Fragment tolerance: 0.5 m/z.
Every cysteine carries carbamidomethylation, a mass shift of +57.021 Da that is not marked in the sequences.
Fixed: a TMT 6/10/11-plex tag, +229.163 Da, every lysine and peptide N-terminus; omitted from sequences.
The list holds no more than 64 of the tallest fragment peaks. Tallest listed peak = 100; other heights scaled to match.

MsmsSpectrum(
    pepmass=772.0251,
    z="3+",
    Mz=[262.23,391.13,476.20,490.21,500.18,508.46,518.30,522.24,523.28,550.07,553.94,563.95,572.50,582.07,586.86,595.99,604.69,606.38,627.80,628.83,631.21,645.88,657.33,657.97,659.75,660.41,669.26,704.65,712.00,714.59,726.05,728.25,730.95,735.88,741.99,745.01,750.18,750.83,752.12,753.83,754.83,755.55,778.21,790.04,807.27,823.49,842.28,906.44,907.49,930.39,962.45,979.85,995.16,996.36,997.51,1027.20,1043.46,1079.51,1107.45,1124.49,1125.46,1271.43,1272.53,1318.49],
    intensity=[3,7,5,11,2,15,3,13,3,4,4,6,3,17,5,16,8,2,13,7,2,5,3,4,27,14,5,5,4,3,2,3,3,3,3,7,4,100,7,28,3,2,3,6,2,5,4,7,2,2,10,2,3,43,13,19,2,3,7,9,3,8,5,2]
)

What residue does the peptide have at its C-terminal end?
Arginine (R).

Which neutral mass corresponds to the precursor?
That works out to 2313.053 Da: (m/z − 1.00728) × 3.

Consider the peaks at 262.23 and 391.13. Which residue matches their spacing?
Gap: 128.90 | Match: glutamate (E) | Residue mass: 129.04

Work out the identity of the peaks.
y2 +SR = 262.23, y3 +E = 391.13, y5 +YD = 669.26, y8 +PMV = 996.36, y9 +Q = 1124.49, y10 +F = 1271.43, y13^2 +M(ox)QH = 842.28, b2 +QC = 518.30, b3 +I = 631.21, b5 +M(ox)Q = 906.44, b6 +H = 1043.46, b6^2 = 522.24, b7^2 +F = 595.99, b8 +Q = 1318.49, b8^2 = 659.75, b11^2 +PMV = 823.49, b13^2 +YD = 962.45, b14^2 +E = 1027.20, y9-17 = 1107.45, b2-18 = 500.18, a2 = 490.21, b5+i = 907.49, y8+i = 997.51, y9+i = 1125.46, y10+i = 1272.53

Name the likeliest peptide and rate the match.
QCIM(ox)QHFQPMVYDESR [99%]

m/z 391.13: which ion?
m/z 391.13, ion y3, the last 3 residues (ESR), charge 1+.

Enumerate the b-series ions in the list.
b2, b3, b5, b6, b7, b8, b11, b13 and b14.

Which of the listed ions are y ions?
y2, y3, y5, y8, y9, y10 and y13.

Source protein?
Partitioning protein REP1 (REP1, P03871), residues 12 to 27.